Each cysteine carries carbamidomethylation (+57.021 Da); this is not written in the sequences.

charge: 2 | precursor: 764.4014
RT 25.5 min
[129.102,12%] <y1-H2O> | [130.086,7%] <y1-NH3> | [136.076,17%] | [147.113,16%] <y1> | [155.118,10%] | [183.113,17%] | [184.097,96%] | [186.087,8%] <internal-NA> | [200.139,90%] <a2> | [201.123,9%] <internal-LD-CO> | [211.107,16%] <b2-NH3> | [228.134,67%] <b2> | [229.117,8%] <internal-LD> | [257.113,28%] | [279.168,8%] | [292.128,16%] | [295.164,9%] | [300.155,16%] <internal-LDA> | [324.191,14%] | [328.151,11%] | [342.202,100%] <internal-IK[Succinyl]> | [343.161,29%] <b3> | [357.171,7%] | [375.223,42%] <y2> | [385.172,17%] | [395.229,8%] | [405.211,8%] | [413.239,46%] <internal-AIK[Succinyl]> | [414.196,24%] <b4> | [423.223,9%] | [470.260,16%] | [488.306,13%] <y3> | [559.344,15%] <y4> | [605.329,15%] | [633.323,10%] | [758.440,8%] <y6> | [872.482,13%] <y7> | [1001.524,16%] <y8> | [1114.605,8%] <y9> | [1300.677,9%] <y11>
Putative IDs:
#1 NLDALENAQAIK[Succinyl]K (prob. 0.99)
Mods: succinylation on K12
Formula: C65H110N18O24
Calculated mass: 1526.7940 Da
Mass error: -3.8 ppm
Share of listed intensity explained: 64%
Cleavages seen: 10 of 12
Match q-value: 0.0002
From protein: NLR family member X1 (Nlrx1, Q3TL44)
Protein positions: 648-660
Taxon: Mus musculus
Precursor neutral mass: 1526.788 Da
Order not shown by the fragments: N1-L2, A8-Q9

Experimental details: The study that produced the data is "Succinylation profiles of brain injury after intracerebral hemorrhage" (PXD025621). Sample source (organism): Mus musculus. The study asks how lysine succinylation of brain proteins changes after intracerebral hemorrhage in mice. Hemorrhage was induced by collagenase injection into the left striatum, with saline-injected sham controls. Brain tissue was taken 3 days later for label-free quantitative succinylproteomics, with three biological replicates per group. The sample: strain: C57BL/6; material: brain tissue; treatment: sham (saline injection); time: 3 days after surgery; extract: succinyllysine-enriched peptides. The protein sample was treated with trypsin for digestion. The spectra come from Q Exactive HF, and fragmentation was by HCD.